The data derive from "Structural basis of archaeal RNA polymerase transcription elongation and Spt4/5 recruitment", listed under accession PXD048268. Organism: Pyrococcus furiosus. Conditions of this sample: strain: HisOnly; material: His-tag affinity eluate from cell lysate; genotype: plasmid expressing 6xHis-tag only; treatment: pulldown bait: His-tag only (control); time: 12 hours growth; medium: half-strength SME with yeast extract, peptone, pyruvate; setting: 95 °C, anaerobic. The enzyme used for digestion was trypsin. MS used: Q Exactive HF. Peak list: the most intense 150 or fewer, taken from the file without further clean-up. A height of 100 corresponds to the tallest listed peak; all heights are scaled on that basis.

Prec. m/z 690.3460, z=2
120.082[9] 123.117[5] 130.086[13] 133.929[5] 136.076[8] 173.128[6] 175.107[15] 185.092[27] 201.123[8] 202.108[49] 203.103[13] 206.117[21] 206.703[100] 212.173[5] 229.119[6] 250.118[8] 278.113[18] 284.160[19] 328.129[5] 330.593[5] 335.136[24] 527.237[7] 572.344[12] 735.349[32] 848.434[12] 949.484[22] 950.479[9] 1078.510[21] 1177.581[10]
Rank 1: TTVETISYFYR 0.99
Molecular formula: C64H94N14O20
Cleavages seen: 5 of 10
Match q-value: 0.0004
Source protein: non-specific serine/threonine protein kinase (PFDSM3638_07980, A0A5C0XTL2)
Position in protein: 35-45
Measured neutral mass: 1378.677 Da
Fragment ions:
735.349  y5
185.092  b2-H2O
949.484  y7
1078.510  y8
284.160  b3-H2O
175.107  a2
203.103  b2
848.434  y6
1177.581  y9
120.082  imm(F)
136.076  imm(Y)